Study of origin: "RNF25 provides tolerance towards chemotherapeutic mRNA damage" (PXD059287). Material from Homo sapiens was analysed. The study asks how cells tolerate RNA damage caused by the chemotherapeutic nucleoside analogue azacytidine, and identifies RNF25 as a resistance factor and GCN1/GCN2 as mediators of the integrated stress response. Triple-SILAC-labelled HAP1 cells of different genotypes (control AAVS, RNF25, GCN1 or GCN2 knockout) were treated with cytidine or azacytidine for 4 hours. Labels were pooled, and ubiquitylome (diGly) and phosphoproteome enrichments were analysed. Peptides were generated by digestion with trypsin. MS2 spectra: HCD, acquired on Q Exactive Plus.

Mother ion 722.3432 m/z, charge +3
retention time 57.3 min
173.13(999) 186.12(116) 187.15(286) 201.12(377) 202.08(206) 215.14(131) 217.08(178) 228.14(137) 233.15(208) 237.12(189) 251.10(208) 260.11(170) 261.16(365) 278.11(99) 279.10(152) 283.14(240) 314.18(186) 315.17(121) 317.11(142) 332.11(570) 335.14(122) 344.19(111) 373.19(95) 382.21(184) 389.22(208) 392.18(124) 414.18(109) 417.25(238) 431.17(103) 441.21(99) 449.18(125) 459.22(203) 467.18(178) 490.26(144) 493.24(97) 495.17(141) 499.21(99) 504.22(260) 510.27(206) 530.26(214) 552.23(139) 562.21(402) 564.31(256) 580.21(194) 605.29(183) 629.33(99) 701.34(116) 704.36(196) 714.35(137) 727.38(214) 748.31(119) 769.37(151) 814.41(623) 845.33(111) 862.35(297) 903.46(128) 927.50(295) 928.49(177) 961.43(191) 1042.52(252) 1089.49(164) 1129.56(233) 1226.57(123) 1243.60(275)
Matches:
1) GGYGGGMPANVQMQLVDTK[GG]AG - 99%
PTMs: a diglycine remnant of ubiquitin on K19 | Mass error: +1.7 ppm | Cleavages seen: 12 of 20 | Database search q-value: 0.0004 | Protein's organism: Homo sapiens | Neutral mass: 2164.008 Da | Order not shown by the fragments: G1-Y3, P8-A9, M13-L15, K19-G21
Assigned peaks:
  237.12 y4-NH3++
  260.11 b3-H2O
  278.11 b3
  283.14 int. PAN
  335.14 b4
  373.19 int. MQL
  382.21 int. PANV
  389.22 y3
  414.18 int. MPAN
  431.17 b6-H2O
  441.21 int. DTK[GG]-H2O
  449.18 b6
  459.22 int. DTK[GG]
  490.26 y4
  510.27 int. PANVQ
  530.26 y9-NH3++
  552.23 a7
  562.21 b7-H2O
  580.21 b7
  605.29 y5
  704.36 y6
  748.31 b9
  845.33 b10-NH3
  862.35 b10
  927.50 y8-H2O
  928.49 y8-NH3
  961.43 b11
  1089.49 b12
Another precursor seems to contribute: SLNSDISYFGVGGK (2+, m/z 722.36): b2 201.12, y3 261.16, b3 315.17, y5 417.25, y6 564.31, y7 727.38, y8 814.41, y10 1042.52, y11 1129.56, y12 1243.60